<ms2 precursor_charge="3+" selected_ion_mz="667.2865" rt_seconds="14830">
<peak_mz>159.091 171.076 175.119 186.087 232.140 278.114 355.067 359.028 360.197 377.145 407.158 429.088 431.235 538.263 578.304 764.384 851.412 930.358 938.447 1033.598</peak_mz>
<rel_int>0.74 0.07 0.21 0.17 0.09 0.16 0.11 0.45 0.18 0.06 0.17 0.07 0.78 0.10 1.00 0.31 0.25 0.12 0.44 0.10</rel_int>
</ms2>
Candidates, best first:
#1 YNEFFNDMSSWFAQGR with an M+1 precursor (high)
Modified residues: none; Molecular formula: C91H119N23O27S; Calculated mass: 1997.8366 Da; Intensity explained: 84%
Labelled peaks: imm W at 159.091 | y1+ at 175.119 | internal QG at 186.087 | y2+ at 232.140 | b2+ at 278.114 | y3+ at 360.197 | internal FND at 377.145 | b3+ at 407.158 | y4+ at 431.235 | y5+ at 578.304 | y6+ at 764.384 | y7+ at 851.412 | b7+ at 930.358 | y8+ at 938.447

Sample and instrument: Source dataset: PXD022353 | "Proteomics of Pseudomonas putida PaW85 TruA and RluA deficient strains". Sample origin: Pseudomonas putida KT2440. The sample: strain: PaW85 (KT2440 isogenic); material: whole cells; genotype: wild type; medium: M9 glucose + casamino acids; time: mid-log phase. The proteins had been digested by trypsin. Source instrument: LTQ Orbitrap XL.